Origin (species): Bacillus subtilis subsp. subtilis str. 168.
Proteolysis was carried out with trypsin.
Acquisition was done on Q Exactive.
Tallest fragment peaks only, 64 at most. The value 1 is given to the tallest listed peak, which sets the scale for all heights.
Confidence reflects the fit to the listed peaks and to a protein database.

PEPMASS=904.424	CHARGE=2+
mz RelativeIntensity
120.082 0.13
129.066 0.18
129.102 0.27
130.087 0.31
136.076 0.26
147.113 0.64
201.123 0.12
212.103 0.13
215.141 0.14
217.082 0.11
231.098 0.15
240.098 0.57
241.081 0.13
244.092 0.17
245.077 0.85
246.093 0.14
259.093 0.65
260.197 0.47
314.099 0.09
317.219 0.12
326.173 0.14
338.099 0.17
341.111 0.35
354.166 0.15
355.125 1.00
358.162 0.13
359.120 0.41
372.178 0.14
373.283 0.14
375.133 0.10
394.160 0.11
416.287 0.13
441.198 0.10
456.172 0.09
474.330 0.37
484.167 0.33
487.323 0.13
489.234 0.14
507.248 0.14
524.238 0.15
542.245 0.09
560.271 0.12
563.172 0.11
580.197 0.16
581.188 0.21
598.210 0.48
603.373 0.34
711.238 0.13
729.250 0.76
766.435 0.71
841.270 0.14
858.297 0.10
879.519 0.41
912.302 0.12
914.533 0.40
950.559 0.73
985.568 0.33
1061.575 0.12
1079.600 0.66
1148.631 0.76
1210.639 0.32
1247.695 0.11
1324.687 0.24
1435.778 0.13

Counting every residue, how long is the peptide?
It contains 15 residues.

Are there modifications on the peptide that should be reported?
Yes. Present: cyclisation to pyroglutamate on the N-terminus.

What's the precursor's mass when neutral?
1806.833 Da, obtained as 2 × (m/z − 1.00728).

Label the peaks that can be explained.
{"355.13": "b3", "245.08": "int DE", "729.25": "b6", "950.56": "y8", "766.44": "y6", "1079.60": "y9", "147.11": "y1", "240.10": "b2", "598.21": "b5", "260.20": "y2", "359.12": "int DEN", "879.52": "y7", "474.33": "y4", "341.11": "int DEN-H2O", "603.37": "y5", "484.17": "b4", "1210.64": "y10", "130.09": "y1-NH3", "129.10": "y1-H2O", "136.08": "imm(Y)", "1324.69": "y11", "581.19": "b5-NH3", "244.09": "int QD", "338.10": "b3-NH3", "580.20": "b5-H2O", "231.10": "int ET", "246.09": "int NM", "841.27": "b7-NH3", "507.25": "int LYET", "373.28": "y3", "215.14": "int TI", "212.10": "a2", "711.24": "b6-H2O", "912.30": "b8-NH3", "394.16": "int YET", "217.08": "int DE-CO", "858.30": "b7", "375.13": "int ENM", "456.17": "a4"}

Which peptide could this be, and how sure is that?
(pyro)-QQDENMEALYETIIK
Certainty: secure
Could also be: none

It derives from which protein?
Large ribosomal subunit assembly factor BipA (bipA, O07631), residues 180 to 194.

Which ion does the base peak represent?
The annotation at m/z 355.125 is b3, which stands for the first 3 residues (QQD), charge 1+.

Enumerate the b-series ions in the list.
b2, b3, b4, b5, b6 and b7.